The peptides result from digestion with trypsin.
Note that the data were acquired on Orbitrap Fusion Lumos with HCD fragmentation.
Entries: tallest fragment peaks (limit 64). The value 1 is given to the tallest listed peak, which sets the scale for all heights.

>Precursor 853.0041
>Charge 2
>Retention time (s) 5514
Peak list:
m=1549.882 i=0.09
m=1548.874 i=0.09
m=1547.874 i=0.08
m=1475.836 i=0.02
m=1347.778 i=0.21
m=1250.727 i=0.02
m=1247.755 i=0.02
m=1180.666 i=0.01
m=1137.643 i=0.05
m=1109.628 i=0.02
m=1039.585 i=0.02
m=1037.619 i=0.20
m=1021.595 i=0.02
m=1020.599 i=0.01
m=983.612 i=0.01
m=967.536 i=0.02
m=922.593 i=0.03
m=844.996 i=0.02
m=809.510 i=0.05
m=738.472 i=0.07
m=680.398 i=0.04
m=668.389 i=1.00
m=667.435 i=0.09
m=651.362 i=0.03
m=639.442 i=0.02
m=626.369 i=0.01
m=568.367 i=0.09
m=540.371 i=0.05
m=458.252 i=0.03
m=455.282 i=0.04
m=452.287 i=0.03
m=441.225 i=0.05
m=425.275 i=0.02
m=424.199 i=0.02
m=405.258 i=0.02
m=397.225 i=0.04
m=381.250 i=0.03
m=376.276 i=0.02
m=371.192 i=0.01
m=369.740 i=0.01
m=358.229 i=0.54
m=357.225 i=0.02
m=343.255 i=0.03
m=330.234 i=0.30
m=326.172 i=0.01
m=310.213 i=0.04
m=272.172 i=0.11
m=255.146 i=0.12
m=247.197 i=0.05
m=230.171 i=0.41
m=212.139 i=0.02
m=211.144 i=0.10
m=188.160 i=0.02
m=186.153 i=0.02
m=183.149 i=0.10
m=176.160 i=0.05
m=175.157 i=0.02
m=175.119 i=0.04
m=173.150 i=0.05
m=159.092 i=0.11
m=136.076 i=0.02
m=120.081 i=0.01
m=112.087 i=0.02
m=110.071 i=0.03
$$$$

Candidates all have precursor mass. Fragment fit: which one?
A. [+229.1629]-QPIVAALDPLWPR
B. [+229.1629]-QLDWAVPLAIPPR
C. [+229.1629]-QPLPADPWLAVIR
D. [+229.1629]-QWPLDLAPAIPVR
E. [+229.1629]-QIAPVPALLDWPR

Candidate A.

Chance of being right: 99%
Peak annotations: y5 = 668.389 | b1 = 358.229 | cleaved tag = 230.171 | a1 = 330.234 | y12 = 1347.778 | b8 = 1037.619 | y2-NH3 = 255.146 | W immonium = 159.092 | y2 = 272.172 | PI internal = 211.144 | PI-CO internal = 183.149 | b3 = 568.367 | b4 = 667.435 | b5 = 738.472 | y3-NH3 = 441.225 | b6 = 809.510 | y10 = 1137.643 | a3 = 540.371 | y1 = 175.119 | b2 = 455.282 | PLW internal = 397.225 | PIV internal = 310.213 | b7 = 922.593 | PIVAA internal = 452.287 | y5-NH3 = 651.362 | PIVA internal = 381.250 | y3 = 458.252 | R-NH3 immonium = 112.087 | a4 = 639.442 | y11 = 1250.727 | y8 = 967.536 | b10 = 1247.755 | LDP internal = 326.172 | b8-NH3 = 1020.599 | AALD internal = 371.192